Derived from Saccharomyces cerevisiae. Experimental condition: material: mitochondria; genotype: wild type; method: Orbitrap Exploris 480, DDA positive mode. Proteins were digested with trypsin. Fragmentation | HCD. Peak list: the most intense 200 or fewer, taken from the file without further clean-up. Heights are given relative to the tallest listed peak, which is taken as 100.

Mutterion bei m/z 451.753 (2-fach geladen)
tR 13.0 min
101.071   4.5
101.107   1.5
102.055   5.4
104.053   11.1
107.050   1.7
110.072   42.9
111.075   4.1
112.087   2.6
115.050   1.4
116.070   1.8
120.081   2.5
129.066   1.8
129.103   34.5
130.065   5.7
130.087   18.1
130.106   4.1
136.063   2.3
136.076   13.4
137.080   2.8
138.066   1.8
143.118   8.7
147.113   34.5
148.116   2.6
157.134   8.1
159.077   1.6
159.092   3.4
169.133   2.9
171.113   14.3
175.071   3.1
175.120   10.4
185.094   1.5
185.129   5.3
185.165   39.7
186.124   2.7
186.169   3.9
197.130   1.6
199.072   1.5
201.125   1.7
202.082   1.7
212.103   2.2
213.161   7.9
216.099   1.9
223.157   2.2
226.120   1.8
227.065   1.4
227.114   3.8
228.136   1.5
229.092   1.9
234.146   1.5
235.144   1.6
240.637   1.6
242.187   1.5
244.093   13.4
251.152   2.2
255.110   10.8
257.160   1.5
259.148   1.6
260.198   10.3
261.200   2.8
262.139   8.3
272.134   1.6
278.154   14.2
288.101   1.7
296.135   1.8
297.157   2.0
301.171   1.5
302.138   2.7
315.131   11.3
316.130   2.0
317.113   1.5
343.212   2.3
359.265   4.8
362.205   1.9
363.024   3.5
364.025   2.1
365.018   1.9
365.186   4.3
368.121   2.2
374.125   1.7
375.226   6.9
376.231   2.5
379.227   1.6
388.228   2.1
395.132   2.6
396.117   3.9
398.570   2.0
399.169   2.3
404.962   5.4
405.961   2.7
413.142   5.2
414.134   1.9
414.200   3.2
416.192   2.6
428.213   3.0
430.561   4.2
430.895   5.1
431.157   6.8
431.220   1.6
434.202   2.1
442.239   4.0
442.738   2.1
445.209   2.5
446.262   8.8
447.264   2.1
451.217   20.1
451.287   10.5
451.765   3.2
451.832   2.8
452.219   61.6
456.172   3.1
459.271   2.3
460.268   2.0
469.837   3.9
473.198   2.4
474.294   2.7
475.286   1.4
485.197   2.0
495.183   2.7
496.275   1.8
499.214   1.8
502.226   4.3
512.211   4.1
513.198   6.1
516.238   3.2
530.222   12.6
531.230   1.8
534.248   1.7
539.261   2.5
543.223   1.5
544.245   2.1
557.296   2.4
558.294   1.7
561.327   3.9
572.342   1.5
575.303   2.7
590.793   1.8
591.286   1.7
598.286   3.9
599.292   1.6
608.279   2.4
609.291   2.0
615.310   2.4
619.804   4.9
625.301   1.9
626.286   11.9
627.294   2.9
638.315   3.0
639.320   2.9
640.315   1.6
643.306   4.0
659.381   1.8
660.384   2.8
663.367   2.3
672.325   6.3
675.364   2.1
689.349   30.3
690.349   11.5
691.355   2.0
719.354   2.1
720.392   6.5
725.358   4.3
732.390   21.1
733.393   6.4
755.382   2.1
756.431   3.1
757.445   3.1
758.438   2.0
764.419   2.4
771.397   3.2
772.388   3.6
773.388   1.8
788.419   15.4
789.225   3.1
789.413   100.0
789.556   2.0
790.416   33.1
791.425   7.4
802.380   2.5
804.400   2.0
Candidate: IGGNSDVIK
Posterior probability: 99%
Alternatives: none found
Mods: none
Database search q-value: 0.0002
Protein match: Protein ATP12, mitochondrial (ATP12, P22135)
Position in protein: 144-152
Order not fixed by the main ion series: none
Ion assignments: 789.413 y8, 129.103 y1-H2O, 147.113 y1, 790.416 y8 13C, 732.390 y7, 130.087 y1-NH3, 171.113 b2, 626.286 b7-NH3, 260.198 y2, 143.118 a2, 791.425 y8 13C2, 733.393 y7 13C, 359.265 y3, 130.106 y1-H2O 13C, 643.306 b7, 561.327 y5, 772.388 y8-NH3, 771.397 y8-H2O, 627.294 b7-NH3 13C, 261.200 y2 13C, 302.138 int(SDV), 474.294 y4, 148.116 y1 13C, 615.310 a7, 675.364 y6, 625.301 b7-H2O, 229.092 int(GGN), 773.388 y8-NH3 13C, 101.107 immonium K, 228.136 b3, 242.187 y2-H2O